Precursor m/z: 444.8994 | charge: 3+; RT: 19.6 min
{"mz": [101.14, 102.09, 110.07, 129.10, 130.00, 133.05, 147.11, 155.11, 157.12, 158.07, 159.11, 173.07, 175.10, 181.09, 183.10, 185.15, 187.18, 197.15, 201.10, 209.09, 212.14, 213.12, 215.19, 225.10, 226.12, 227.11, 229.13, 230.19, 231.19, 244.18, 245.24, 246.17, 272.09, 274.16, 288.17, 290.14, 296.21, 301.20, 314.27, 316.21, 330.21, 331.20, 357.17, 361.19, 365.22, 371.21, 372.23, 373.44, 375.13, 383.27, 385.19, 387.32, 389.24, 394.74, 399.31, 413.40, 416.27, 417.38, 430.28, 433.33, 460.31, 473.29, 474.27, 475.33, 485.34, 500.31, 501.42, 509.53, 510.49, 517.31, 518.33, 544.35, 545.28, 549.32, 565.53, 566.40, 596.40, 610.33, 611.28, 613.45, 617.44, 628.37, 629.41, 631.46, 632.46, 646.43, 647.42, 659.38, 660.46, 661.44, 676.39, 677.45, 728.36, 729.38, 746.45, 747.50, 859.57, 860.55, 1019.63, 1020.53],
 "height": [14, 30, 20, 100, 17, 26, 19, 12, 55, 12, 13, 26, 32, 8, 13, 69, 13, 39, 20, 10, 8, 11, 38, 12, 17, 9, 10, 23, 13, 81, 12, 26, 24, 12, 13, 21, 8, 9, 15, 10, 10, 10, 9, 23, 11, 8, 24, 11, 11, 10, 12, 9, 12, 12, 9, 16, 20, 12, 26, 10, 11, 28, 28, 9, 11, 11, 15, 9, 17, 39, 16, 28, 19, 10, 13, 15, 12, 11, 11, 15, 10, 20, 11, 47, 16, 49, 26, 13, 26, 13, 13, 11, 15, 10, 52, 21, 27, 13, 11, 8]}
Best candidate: LAEC[+57.0215]LDSATKPK
Estimated confidence: 0.99
Elemental formula: C56H97N15O20S | Calculated monoisotopic mass: 1331.6755 Da | Intensity explained: 37% | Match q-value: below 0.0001 | Taxon: Toxoplasma gondii | Measured neutral mass: 1331.676 Da
Fragment annotation: 129.10 (y1-H2O), 147.11 (y1), 157.12 (a2), 185.15 (b2), 244.18 (y2), 296.21 (b3-H2O), 314.27 (b3), 316.21 (y6(2+)), 372.23 (y3), 430.28 (y8(2+)), 473.29 (y4), 474.27 (b4), 475.33 (b4 isotope), 510.49 (y9(2+)), 544.35 (y5), 610.33 (y11(2+)), 631.46 (y6), 632.46 (y6 isotope), 746.45 (y7), 747.50 (y7 isotope), 859.57 (y8), 860.55 (y8 isotope), 1019.63 (y9), 1020.53 (y9 isotope)

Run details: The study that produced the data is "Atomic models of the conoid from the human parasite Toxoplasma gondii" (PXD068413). The sample was obtained from Toxoplasma gondii. The digest was prepared with trypsin. Instrument: Orbitrap Eclipse. MS2 resolution: low (0.5 m/z tolerance).